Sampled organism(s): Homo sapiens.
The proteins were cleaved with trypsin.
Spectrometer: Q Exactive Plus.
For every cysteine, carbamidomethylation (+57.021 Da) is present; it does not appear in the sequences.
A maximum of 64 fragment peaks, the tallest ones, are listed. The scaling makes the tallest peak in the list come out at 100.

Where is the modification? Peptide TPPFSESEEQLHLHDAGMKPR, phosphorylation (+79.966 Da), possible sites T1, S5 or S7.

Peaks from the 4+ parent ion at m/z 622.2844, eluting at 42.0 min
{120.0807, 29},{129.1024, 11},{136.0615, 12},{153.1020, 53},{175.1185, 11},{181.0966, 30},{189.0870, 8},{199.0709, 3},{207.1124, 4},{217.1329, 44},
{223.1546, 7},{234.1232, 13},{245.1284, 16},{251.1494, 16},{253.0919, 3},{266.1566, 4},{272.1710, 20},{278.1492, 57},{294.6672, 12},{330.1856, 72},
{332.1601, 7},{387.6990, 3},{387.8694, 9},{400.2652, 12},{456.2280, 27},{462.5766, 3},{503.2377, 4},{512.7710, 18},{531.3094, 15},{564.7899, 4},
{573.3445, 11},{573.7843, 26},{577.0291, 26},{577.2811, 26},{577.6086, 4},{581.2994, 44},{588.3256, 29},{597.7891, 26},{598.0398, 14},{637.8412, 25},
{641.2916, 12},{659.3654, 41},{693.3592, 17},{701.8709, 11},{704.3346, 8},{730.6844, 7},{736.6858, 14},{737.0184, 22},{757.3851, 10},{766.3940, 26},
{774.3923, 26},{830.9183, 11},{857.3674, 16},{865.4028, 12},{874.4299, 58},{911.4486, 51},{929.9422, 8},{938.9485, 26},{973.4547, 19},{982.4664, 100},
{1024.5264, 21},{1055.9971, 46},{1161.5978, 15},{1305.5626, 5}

The modification sits at T1, so the peptide is T(ph)PPFSESEEQLHLHDAGMKPR. With the modification on T1 there is a fit to y19^3 at 736.6858, y17^2 at 982.4664 and y18^2 at 1055.9971; with it on S5 there is not. The ions y15^2 at 874.4299, y17^2 at 982.4664 and y18^2 at 1055.9971 fit T1 and not S7.

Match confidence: 0.99
Fragment ions: immonium F (120.0807); y1 (175.1185); b2-H3PO4 (181.0966); internal PF-CO (217.1329); internal LH-CO (223.1546); internal PF (245.1284); internal LH (251.1494); internal HD (253.0919); y4^2 (266.1566); y2 (272.1710); b3-H3PO4 (278.1492); y5^2 (294.6672); y6^2 (330.1856); internal PFS (332.1601); y7^2 (387.6990); y10^3 (387.8694); y3 (400.2652); y8^2 (456.2280); internal HLHD (503.2377); y9^2 (512.7710); y4 (531.3094); y20^4 (577.0291); y20^4 isotope (577.2811); y10^2 (581.2994); y5 (588.3256); prec-H3PO4^4 (597.7891); prec-H3PO4^4 isotope (598.0398); y11^2 (637.8412); b6-H3PO4 (641.2916); y6 (659.3654); y12-NH3^2 (693.3592); y12^2 (701.8709); y18^3 (704.3346); y19^3 (736.6858); y19^3 isotope (737.0184); y13-H2O^2 (757.3851); y13^2 (766.3940); y7 (774.3923); y14^2 (830.9183); b8-H3PO4 (857.3674); y15^2 (874.4299); y8 (911.4486); y16-H2O^2 (929.9422); y16^2 (938.9485); y17-H2O^2 (973.4547); y17^2 (982.4664); y9 (1024.5264); y18^2 (1055.9971); y10 (1161.5978)